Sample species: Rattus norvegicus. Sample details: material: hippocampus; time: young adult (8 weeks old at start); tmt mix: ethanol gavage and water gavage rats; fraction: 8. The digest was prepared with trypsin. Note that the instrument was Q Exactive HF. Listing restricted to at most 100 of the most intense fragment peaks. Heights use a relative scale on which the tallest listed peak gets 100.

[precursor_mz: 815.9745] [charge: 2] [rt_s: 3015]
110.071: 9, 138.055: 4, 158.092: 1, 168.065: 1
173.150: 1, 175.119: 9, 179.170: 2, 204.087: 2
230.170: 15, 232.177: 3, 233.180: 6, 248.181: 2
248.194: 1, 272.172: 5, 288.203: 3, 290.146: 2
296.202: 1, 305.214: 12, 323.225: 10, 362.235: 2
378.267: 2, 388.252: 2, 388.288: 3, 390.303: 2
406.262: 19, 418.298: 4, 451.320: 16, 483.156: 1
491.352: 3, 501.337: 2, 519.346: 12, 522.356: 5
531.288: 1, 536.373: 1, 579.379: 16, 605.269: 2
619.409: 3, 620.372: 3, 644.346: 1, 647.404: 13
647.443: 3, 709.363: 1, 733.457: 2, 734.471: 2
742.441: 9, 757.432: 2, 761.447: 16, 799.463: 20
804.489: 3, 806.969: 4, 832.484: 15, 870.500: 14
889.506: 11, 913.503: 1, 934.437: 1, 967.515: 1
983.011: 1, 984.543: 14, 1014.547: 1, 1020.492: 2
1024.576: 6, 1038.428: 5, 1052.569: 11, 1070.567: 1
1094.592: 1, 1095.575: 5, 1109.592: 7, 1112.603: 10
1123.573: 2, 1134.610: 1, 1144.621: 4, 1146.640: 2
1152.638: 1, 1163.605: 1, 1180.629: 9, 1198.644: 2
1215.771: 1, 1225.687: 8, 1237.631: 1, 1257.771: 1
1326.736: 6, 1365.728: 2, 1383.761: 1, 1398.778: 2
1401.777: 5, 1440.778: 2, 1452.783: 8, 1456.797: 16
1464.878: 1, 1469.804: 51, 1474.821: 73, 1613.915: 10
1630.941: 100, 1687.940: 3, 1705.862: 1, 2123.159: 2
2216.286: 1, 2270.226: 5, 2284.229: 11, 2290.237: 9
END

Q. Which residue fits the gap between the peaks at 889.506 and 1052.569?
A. Measured gap 163.063 versus residue mass 163.063: a match to tyrosine (Y).

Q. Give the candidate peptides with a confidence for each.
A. [TMTpro]-TIQNAGYGAK[TMTpro] (prob. 0.99)

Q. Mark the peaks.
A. 305.21 is whole tag, 378.27 is a(1), 406.26 is b(1), 451.32 is y(1), 491.35 is a(2), 501.34 is b(2)-H2O, 519.35 is b(2), 522.36 is y(2), 579.38 is y(3), 619.41 is a(3), 647.40 is b(3), 733.46 is a(4), 742.44 is y(4), 761.45 is b(4), 799.46 is y(5), 804.49 is a(5), 806.97 is precursor-H2O++, 832.48 is b(5), 870.50 is y(6), 889.51 is b(6), 967.52 is y(7)-NH3, 984.54 is y(7), 1024.58 is a(7), 1052.57 is b(7), 1095.58 is y(8)-NH3, 1109.59 is b(8), 1112.60 is y(8), 1152.64 is a(9), 1163.61 is b(9)-NH3, 1180.63 is b(9), 1225.69 is y(9), 1630.94 is precursor

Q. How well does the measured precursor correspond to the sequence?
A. The m/z calculates to 815.9741, so the error is +0.5 ppm.